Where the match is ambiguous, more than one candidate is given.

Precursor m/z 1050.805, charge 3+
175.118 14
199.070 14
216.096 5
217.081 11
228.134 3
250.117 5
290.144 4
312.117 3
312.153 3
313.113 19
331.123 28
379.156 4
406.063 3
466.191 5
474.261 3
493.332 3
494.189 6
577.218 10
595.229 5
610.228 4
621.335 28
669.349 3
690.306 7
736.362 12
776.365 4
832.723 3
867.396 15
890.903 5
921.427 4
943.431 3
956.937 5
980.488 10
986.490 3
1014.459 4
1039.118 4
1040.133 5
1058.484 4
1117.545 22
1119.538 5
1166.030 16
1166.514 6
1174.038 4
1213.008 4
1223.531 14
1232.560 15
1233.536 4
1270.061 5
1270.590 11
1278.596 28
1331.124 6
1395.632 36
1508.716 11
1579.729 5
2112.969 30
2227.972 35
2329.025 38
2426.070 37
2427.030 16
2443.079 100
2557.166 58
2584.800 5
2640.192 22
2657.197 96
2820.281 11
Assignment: DTNYTLNTDSLDW[+31.9898]ALYDHLMDFLADR (probable, 85%)
PTMs: dioxidation on W13
Elemental formula: C138H200N34O49S
Backbone bonds with an ion: 21 of 25
Observed mass: 3149.393 Da
Order not fixed by the main ion series: D1-T2, S10-L11, D12-W13, L23-A24
Matched peaks:
| m/z | ion |
|---|---|
| 175.118 | y1 |
| 290.144 | y2 |
| 474.261 | y4 |
| 621.335 | y5 |
| 736.362 | y6 |
| 867.396 | y7 |
| 980.488 | y8 |
| 1117.545 | y9 |
| 1232.560 | y10 |
| 1395.632 | y11 |
| 1508.716 | y12 |
| 1579.729 | y13 |
| 956.937 | y15^2 |
| 2112.969 | y17 |
| 2227.972 | y18 |
| 2329.025 | y19 |
| 2443.079 | y20 |
| 1278.596 | y21^2 |
| 2657.197 | y22 |
| 2820.281 | y23 |
| 217.081 | b2 |
| 331.123 | b3 |
| 494.189 | b4 |
| 595.229 | b5 |
| 890.903 | y14-NH3^2 |
| 2426.070 | y20-NH3 |
| 1270.061 | y21-NH3^2 |
| 2640.192 | y22-NH3 |
| 199.070 | b2-H2O |
| 313.113 | b3-H2O |
| 577.218 | b5-H2O |
| 690.306 | b6-H2O |
| 466.191 | a4 |
| 216.096 | internal TN |
| 228.134 | internal LN |

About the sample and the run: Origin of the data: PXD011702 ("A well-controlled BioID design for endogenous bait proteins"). The sample was obtained from Homo sapiens. HCT116 cells, doxorubicin 1 µM and biotin 50 µM for 24 h, RIPA lysis, streptavidin bead enrichment of biotinylated proteins, on-bead trypsin digestion, label-free LC-MS/MS on Q Exactive (HCD). Proteins were subjected to digestion with trypsin. The instrument was Q Exactive. The peak lists were processed by MaxQuant, which moves fragments of known charge to their 1+ m/z.